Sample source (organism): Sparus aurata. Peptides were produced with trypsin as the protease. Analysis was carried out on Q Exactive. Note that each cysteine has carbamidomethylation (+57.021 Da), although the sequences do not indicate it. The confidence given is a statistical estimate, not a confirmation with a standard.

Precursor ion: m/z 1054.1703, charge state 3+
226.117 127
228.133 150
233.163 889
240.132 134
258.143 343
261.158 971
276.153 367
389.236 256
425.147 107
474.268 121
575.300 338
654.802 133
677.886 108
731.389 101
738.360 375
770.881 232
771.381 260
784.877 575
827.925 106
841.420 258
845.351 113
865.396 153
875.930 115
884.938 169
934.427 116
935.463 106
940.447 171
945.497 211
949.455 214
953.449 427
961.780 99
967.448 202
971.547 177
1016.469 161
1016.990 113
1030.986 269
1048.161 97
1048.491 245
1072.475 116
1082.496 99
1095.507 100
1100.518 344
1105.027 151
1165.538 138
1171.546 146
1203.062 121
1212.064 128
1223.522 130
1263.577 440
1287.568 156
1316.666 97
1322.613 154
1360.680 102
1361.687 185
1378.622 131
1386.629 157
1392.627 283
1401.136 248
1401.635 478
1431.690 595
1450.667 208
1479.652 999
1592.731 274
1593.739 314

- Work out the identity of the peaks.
  1479.652  y(12)
261.158  b(2)
233.163  a(2)
1431.690  b(13)
784.877  b(14)^2
1401.635  y(24)^2 iso1
1263.577  y(10)
953.449  y(8)
738.360  y(6)
276.153  y(2)
1100.518  y(9)
258.143  y(2)-H2O
575.300  y(5)
1593.739  y(13) iso1
1392.627  y(11)
1592.731  y(13)
1030.986  b(18)^2
841.420  b(15)^2
389.236  y(3)
1401.136  y(24)^2
1048.491  precursor-NH3^3
949.455  b(17)^2
945.497  b(9)
1450.667  y(25)^2
967.448  y(25)^3
940.447  b(17)-H2O^2
884.938  b(16)^2
1016.469  y(26)^3
1386.629  b(24)^2
1287.568  y(21)^2
865.396  y(14)^2
228.133  int. GGL
1223.522  y(20)^2
1212.064  b(21)^2
1203.062  b(21)-H2O^2
474.268  b(5)
934.427  y(24)^3
875.930  b(16)-H2O^2
1095.507  b(19)-H2O^2
1048.161  precursor-H2O^3
1316.666  b(12)

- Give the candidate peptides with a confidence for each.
  IFVGGLKDDIEEDHLSEYFSQYGEIEK (confidence 99%)